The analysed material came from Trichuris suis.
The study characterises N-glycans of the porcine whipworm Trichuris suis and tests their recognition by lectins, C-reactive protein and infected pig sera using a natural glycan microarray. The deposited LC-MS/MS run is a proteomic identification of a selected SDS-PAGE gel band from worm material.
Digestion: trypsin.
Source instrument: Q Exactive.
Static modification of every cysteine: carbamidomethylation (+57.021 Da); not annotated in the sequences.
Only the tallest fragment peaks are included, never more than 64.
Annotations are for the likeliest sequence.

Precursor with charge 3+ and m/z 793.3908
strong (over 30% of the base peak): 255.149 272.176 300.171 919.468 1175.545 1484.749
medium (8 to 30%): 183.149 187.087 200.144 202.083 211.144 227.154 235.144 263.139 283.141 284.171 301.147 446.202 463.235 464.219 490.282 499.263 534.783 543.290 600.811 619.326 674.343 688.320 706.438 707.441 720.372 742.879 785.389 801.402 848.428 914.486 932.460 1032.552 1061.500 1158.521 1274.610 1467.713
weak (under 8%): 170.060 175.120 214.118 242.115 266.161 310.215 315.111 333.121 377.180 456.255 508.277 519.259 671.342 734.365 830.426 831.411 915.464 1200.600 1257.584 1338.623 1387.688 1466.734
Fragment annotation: 284.171 y_2 +HK, 456.255 y_4 +TA, 543.290 y_5 +S, 671.342 y_6 +Q, 785.389 y_7 +N, 932.460 y_8 +F, 1061.500 y_9 +E, 1175.545 y_10 +N, 1274.610 y_11 +V, 1387.688 y_12 +I, 1484.749 y_13 +P, 742.879 y_13^2, 300.171 b_2 +WI, 463.235 b_3 +Y, 266.161 y_2-18, 263.139 y_5-18^2, 1158.521 y_10-17, 1257.584 y_11-17, 1466.734 y_13-18, 1467.713 y_13-17, 734.365 y_13-17^2, 272.176 a_2, 183.149 internal PI-28, 202.083 internal NS, 211.144 internal PI, 214.118 internal VN, 315.111 internal NSM-18, 333.121 internal NSM, 377.180 internal YVN
Candidate: WIYVNSMPIVNEFNQSTAHK (confidence 99%)
Molecular formula: C108H160N28O31S
Error: -0.8 ppm
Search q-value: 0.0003
From protein: Protein disulfide-isomerase (M513_06612, A0A085N2H7)
Taxon: Trichuris suis
Residues whose order the peaks leave open: W1-I2, V4-M7, T17-A18, H19-K20
Probable second peptide in the scan: NGLHHEILTANFLAQTEALMR/3 at m/z 793.75, with 175.120 y_1, 490.282 y_4, 619.326 y_5, 688.320 b_6, 720.372 y_6, 801.402 b_7, 848.428 y_7, 914.486 b_8, 919.468 y_8, 1032.552 y_9